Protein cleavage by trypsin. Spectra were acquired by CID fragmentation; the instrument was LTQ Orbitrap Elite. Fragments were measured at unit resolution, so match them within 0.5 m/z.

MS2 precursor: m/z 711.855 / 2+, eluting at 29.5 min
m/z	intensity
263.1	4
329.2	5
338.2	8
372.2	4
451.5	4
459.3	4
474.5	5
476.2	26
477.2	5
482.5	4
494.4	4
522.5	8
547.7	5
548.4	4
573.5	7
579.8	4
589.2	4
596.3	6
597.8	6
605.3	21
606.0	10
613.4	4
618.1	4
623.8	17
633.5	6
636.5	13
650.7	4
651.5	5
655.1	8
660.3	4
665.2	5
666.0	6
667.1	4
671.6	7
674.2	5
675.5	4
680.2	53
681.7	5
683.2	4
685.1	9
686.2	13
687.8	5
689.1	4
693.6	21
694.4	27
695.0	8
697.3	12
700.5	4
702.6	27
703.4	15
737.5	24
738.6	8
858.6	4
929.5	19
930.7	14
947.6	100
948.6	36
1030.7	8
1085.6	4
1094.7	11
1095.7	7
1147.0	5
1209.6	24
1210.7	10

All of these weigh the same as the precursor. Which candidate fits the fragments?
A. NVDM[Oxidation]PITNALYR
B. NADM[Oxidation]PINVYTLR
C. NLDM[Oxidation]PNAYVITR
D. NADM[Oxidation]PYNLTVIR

A fits best. Matched b and y ions: 17 for A, 2 for B, 2 for C and 1 for D.

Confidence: 99%
Fragment assignments: 329.2 is b3 | 338.2 is y2 | 459.3 is b4-NH3 | 474.5 is y8^2+ | 476.2 is b4 | 477.2 is b4 13C | 522.5 is y4 | 605.3 is y10^2+ | 636.5 is y5 | 655.1 is y11^2+ | 737.5 is y6 | 738.6 is y6 13C | 929.5 is y8-H2O | 930.7 is y8-H2O 13C | 947.6 is y8 | 948.6 is y8 13C | 1085.6 is b10 | 1094.7 is y9 | 1095.7 is y9 13C | 1209.6 is y10 | 1210.7 is y10 13C